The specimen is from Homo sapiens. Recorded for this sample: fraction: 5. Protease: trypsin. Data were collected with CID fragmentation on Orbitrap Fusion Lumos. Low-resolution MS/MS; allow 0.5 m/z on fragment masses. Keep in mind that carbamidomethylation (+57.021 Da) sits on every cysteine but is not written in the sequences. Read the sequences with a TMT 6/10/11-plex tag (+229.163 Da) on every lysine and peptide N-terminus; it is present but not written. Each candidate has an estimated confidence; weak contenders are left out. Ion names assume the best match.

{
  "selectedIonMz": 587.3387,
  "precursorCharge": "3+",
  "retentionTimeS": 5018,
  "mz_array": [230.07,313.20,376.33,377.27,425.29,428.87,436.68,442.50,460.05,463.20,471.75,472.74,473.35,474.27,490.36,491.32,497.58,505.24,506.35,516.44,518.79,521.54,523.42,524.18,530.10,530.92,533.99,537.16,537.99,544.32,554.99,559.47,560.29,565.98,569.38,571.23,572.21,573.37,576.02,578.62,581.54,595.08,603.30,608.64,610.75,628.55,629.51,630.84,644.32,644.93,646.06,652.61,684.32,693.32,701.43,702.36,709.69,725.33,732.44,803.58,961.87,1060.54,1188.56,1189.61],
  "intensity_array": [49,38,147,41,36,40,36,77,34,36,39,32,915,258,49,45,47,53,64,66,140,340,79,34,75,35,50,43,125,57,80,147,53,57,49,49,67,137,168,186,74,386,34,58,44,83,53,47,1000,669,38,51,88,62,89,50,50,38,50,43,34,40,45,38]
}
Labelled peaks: 376.33 -> y1 +K | 473.35 -> y2 +P | 701.43 -> y4 +EV | 1188.56 -> b8 | 595.08 -> b8 2+ | 644.32 -> b9 2+ +V | 521.54 -> b7-H2O 2+ | 377.27 -> y1 isotope | 474.27 -> y2 isotope | 702.36 -> y4 isotope | 1189.61 -> b8 isotope
Interpretation: LICNETVEVPK
Assignment confidence: confident
Modified residues: only the fixed ones
Error: -0.7 ppm
Matched intensity: 46%
Backbone bonds with an ion: 4 of 10
Taxon: Homo sapiens
Observed mass: 1758.994 Da